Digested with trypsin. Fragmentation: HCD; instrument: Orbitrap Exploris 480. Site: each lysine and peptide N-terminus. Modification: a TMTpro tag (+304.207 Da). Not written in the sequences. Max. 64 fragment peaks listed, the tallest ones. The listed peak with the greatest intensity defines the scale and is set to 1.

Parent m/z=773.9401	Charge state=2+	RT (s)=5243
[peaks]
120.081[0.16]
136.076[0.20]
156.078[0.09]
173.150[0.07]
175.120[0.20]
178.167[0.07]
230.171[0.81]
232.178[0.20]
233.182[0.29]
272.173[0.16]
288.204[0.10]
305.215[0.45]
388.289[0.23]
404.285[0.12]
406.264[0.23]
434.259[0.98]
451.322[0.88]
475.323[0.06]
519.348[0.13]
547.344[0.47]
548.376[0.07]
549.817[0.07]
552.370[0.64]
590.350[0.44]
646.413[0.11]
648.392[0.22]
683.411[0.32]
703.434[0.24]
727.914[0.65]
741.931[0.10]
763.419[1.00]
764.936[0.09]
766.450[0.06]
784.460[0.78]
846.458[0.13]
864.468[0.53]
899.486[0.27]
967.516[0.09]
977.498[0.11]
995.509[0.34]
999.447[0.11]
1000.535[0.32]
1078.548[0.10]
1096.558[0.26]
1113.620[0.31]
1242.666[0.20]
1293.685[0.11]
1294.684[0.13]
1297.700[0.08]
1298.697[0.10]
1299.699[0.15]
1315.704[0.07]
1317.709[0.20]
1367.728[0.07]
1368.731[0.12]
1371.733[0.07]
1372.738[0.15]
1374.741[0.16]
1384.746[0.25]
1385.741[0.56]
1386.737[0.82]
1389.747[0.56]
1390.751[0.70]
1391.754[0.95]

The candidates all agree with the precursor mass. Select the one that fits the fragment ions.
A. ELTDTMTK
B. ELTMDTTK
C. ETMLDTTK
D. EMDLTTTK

A; ELTDTMTK.

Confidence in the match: very strong
What each peak is:
- b4, 763.42
- b1, 434.26
- y1, 451.32
- y4, 784.46
- y2, 552.37
- b5, 864.47
- b2, 547.34
- cleaved tag, 305.22
- b6, 995.51
- y3, 683.41
- y6, 1000.54
- y7, 1113.62
- y5, 899.49
- b7, 1096.56
- a1, 406.26
- b3, 648.39
- a2, 519.35
- b5-18, 846.46
- b6-18, 977.50
- b7-18, 1078.55
- a6, 967.52
- precursor-18^2, 764.94
- y4-18, 766.45